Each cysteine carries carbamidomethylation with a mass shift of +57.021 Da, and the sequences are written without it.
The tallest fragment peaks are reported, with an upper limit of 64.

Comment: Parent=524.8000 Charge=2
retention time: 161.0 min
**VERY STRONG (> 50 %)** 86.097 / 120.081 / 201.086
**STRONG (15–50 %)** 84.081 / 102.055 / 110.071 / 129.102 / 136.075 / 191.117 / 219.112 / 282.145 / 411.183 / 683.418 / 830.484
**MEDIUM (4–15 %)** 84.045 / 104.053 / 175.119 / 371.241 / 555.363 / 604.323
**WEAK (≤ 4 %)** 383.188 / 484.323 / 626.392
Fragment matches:
* 86.097 = immonium L/I
* 120.081 = immonium F
* 175.119 = y1
* 191.117 = a2
* 219.112 = b2
* 371.241 = y3
* 484.323 = y4
* 555.363 = y5
* 626.392 = y6
* 683.418 = y7
* 830.484 = y8
Peptide candidates:
- AFFGAALPVR 0.99
Chemical formula: C51H77N13O11 | Monoisotopic mass: 1047.5866 Da | Mass error: -1.1 ppm | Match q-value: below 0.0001 | Protein: Endoribonuclease (PP_2247, Q88KP3) | Protein positions: 92-101 | Taxon: Pseudomonas putida | Measured neutral mass: 1047.585 Da | Residues the ladder does not order: A1-F2, P8-V9

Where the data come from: The sample was taken from Pseudomonas putida KT2440. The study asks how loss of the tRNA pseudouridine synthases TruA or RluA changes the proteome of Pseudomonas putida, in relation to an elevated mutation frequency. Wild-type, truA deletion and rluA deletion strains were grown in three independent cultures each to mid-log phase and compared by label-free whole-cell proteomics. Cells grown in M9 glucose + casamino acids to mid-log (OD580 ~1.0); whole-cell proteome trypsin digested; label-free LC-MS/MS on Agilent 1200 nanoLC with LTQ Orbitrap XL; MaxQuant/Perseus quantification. Experimental condition: strain: PaW85 (KT2440 isogenic); material: whole cells; genotype: wild type; medium: M9 glucose + casamino acids; time: mid-log phase. Protease used: trypsin. The instrument in this experiment was LTQ Orbitrap XL.